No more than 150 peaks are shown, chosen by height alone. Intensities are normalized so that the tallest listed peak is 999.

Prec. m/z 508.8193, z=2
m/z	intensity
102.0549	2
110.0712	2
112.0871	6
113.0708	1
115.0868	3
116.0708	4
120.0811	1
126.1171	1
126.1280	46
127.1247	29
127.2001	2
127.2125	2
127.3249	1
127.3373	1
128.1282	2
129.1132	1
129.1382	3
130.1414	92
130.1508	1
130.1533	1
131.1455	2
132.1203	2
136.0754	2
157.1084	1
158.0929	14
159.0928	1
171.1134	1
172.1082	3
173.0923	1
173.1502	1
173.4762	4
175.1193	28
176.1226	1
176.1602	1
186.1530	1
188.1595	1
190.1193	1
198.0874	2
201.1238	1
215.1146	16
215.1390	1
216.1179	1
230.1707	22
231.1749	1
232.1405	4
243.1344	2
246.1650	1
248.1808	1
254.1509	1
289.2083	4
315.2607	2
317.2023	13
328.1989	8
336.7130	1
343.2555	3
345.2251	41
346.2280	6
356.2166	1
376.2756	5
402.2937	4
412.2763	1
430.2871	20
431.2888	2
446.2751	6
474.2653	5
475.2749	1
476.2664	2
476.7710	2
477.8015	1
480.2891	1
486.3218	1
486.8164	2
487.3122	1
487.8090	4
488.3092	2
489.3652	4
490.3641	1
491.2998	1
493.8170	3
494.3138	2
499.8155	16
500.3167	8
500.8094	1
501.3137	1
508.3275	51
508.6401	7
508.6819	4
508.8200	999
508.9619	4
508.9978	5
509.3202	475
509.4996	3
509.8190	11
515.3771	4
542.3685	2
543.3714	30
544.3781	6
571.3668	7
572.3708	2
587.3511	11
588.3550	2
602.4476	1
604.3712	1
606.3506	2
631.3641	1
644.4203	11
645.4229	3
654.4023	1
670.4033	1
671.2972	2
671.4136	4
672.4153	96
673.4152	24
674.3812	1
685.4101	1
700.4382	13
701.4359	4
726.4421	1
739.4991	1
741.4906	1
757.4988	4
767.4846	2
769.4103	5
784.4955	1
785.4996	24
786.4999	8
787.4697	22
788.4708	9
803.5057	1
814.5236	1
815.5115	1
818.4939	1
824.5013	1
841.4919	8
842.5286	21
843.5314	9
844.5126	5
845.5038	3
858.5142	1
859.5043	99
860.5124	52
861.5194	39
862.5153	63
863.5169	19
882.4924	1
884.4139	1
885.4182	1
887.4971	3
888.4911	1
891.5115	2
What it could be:
#1 (+229.16)-SLLELGR 98%
Chemical formula: C42[13C]4H82N11[15N]O13
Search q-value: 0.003
Stretches of unproven order: none
Fragment annotation: 102.0549 is imm(E), 112.0871 is imm(R-NH3), 126.1171 is reporter, 126.1280 is reporter, 127.1247 is reporter, 128.1282 is reporter, 129.1132 is imm(R), 129.1382 is reporter, 130.1414 is reporter, 131.1455 is reporter, 157.1084 is y1-H2O, 158.0929 is y1-NH3, 171.1134 is int(LG), 175.1193 is y1, 176.1226 is y1+i, 215.1146 is y2-NH3, 215.1390 is int(LE-CO), 216.1179 is y2-NH3+i, 230.1707 is cleaved tag, 231.1749 is cleaved tag+i, 232.1405 is y2, 243.1344 is int(LE), 289.2083 is a1, 317.2023 is b1, 328.1989 is y3-NH3, 345.2251 is y3, 346.2280 is y3+i, 356.2166 is int(LLE), 402.2937 is a2, 412.2763 is b2-H2O, 430.2871 is b2, 431.2888 is b2+i, 474.2653 is y4, 499.8155 is precursor-H2O(2+), 500.3167 is precursor-H2O(2+)+i, 508.8200 is precursor(2+), 509.3202 is precursor(2+)+i, 509.8190 is precursor(2+)+2i, 515.3771 is a3, 543.3714 is b3, 544.3781 is b3+i, 587.3511 is y5, 588.3550 is y5+i, 644.4203 is a4, 645.4229 is a4+i, 654.4023 is b4-H2O, 672.4153 is b4, 673.4152 is b4+i, 700.4382 is y6, 701.4359 is y6+i, 757.4988 is a5, 767.4846 is b5-H2O, 785.4996 is b5, 786.4999 is b5+i, 814.5236 is a6, 824.5013 is b6-H2O, 842.5286 is b6, 843.5314 is b6+i

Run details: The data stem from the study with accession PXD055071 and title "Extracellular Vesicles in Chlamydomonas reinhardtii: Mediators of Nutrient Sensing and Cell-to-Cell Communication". Organism(s): Chlamydomonas reinhardtii. Digest: trypsin. MS/MS on Orbitrap Fusion, fragmentation by HCD.